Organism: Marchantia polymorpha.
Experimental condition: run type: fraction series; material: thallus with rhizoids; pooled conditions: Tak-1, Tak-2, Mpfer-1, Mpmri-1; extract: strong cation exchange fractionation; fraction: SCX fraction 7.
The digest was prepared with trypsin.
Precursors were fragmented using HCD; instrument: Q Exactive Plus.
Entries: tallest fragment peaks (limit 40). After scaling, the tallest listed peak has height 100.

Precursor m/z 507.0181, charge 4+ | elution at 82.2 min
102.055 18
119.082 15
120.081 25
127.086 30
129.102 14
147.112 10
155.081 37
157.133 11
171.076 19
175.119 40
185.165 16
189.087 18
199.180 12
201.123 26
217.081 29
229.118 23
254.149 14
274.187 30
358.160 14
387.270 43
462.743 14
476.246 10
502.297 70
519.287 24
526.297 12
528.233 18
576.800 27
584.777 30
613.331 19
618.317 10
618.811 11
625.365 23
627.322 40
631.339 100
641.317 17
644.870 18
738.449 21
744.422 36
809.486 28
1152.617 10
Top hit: TDLTHEDKDLLIEDLVR, near certain
Modifications: none | Molecular formula: C87H145N23O32 | Intensity explained: 54% | Neutral mass: 2024.043 Da
Annotation: 102.055: immonium E; 175.119: y1; 189.087: a2; 201.123: internal-DL-CO; 217.081: b2; 229.118: internal-DL; 274.187: y2; 358.160: internal-IED; 387.270: y3; 502.297: y4; 528.233: b9++; 584.777: b10++; 613.331: y5-H2O; 631.339: y5; 641.317: b11++; 744.422: y6
Likely interfering peptide: GPVIDEVALVEHLK [z=3] - 147.112: y1; 155.081: b2; 254.149: b3; 526.297: y4; 625.365: y5; 738.449: y6; 809.486: y7; 1152.617: y10